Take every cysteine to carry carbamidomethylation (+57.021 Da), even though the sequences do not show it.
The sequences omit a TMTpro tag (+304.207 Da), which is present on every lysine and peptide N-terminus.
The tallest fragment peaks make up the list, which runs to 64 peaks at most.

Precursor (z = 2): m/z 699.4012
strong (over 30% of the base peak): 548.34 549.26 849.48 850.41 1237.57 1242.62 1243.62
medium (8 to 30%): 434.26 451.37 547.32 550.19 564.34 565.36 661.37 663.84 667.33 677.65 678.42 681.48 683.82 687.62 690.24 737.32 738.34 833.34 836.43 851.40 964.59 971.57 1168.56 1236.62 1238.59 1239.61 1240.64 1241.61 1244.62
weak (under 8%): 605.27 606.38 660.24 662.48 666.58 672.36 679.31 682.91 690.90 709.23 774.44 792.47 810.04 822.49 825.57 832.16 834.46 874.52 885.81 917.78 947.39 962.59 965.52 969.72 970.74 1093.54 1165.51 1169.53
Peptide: EDGMLPK (confident, 99%)
Modifications: only the fixed ones; Precursor mass error: -0.2 ppm; Bonds covered: 6 of 6; Source protein: Neuronal cell adhesion molecule (NRCAM, Q92823); Protein's organism: Homo sapiens; Neutral mass: 1396.788 Da
Marked peaks: 548.34 y2, 850.41 b5, 849.48 y5, 737.32 b4, 851.40 b5 isotope, 661.37 y3, 964.59 y6, 451.37 y1, 690.24 parent-H2O++, 434.26 b1, 738.34 b4 isotope, 965.52 y6 isotope, 774.44 y4-H2O, 792.47 y4, 822.49 a5, 662.48 y3 isotope

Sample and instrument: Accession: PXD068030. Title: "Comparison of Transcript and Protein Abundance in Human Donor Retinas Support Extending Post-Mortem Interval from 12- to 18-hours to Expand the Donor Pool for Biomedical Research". In terms of species, the sample is from Homo sapiens. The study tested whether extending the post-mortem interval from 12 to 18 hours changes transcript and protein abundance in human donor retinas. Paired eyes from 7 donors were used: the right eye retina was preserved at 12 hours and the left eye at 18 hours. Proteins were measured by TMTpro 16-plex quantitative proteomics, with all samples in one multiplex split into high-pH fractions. The sample: material: retina (macular punch inferior to fovea); mixed in multiplex: post-mortem interval 12 h and 18 h, 7 donors; fraction: high pH fraction 22% acetonitrile. Peptides were generated by digestion with trypsin. Instrument: Orbitrap Eclipse, CID. Expect fragment mass errors of up to 0.5 m/z.